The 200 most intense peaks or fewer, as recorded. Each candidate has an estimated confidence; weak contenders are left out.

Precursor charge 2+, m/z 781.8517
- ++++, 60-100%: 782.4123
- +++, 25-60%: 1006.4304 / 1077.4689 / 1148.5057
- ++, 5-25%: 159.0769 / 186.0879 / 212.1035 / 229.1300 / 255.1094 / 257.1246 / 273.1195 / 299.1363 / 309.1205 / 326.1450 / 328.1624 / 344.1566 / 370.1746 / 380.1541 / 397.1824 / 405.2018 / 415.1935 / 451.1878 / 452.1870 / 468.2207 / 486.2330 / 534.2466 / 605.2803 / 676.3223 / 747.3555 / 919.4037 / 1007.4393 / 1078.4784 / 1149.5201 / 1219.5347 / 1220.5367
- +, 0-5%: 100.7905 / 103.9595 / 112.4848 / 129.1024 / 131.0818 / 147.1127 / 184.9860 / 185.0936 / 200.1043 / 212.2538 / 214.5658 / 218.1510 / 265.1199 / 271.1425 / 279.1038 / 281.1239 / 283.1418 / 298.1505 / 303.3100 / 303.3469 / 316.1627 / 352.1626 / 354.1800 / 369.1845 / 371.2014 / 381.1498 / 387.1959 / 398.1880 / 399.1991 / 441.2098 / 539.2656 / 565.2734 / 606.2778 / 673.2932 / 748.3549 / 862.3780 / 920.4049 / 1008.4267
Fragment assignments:
- y1+ +K, 147.1127
- y3+ +EE, 405.2018
- y4+ +E, 534.2466
- y5+ +A, 605.2803
- y6+ +A, 676.3223
- y7+ +A, 747.3555
- y8+ +D, 862.3780
- y9+ +G, 919.4037
- y10+ +S, 1006.4304
- y11+ +A, 1077.4689
- y12+ +A, 1148.5057
- y13+ +A, 1219.5347
- b2+ +SA, 159.0769
- b4+ +GG, 273.1195
- b5+ +A, 344.1566
- b6+ +A, 415.1935
- b7+ +A, 486.2330
- y1-H2O+, 129.1024
- b4-H2O+, 255.1094
- b5-H2O+, 326.1450
- b6-H2O+, 397.1824
- b7-H2O+, 468.2207
- b8-H2O+, 539.2656
- a2+, 131.0818
- a5+, 316.1627
- a6+, 387.1959
- internal AGG, 186.0879
- internal GAA, 200.1043
- internal AGGA, 257.1246
- internal GAAA, 271.1425
- b6-H2O+ M+1, 398.1880
- y7+ M+1, 748.3549
- y9+ M+1, 920.4049
- y10+ M+1, 1007.4393
- y11+ M+1, 1078.4784
- y13+ M+1, 1220.5367
Top candidate: SAGGAAAASGDAAAEEEK
Confidence in the match: 0.99
Other candidates: none found
PTMs: none | Molecular formula: C61H99N19O29 | Monoisotopic mass: 1561.6856 Da | Mass error: +2.1 ppm | Matched intensity: 57% | Bond coverage: 14 of 17 | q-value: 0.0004 | Measured neutral mass: 1561.689 Da | Peptide ends: one end was not made by the enzyme | Stretches of unproven order: S1-A2

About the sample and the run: The sample was digested using trypsin. Dissociation method: HCD.